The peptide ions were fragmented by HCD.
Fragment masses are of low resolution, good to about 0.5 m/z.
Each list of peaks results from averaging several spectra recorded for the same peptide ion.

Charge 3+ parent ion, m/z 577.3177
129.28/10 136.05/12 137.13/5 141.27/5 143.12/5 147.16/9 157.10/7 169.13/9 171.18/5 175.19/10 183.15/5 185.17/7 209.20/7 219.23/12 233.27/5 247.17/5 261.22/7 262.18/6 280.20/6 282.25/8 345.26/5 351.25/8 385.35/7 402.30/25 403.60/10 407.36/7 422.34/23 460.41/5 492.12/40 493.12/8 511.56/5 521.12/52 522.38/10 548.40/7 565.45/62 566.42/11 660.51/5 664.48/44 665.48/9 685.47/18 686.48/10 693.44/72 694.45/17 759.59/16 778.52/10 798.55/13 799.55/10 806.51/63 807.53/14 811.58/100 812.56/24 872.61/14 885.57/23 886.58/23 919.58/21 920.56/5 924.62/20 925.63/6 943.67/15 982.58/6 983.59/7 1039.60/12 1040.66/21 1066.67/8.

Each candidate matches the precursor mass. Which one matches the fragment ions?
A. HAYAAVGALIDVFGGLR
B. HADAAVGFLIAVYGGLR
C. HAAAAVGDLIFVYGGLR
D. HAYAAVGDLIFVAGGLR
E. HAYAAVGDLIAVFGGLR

Best fit: C

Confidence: secure, 99%
Explained peaks: 175.19 (y1) | 345.26 (y3) | 402.30 (y4) | 565.45 (y5) | 664.48 (y6) | 811.58 (y7) | 924.62 (y8) | 209.20 (b2) | 280.20 (b3) | 351.25 (b4) | 422.34 (b5) | 261.22 (b6^2+) | 806.51 (b9) | 919.58 (b10) | 460.41 (b10^2+) | 1066.67 (b11) | 778.52 (b16^2+) | 157.10 (y1-H2O) | 385.35 (y4-NH3) | 548.40 (y5-NH3) | 693.44 (b8 or b14^2+) | 136.05 (imm. Y) | 566.42 (y5 iso1) | 665.48 (y6 iso1) | 807.53 (b9 iso1) | 812.56 (y7 iso1) | 920.56 (b10 iso1) | 925.63 (y8 iso1)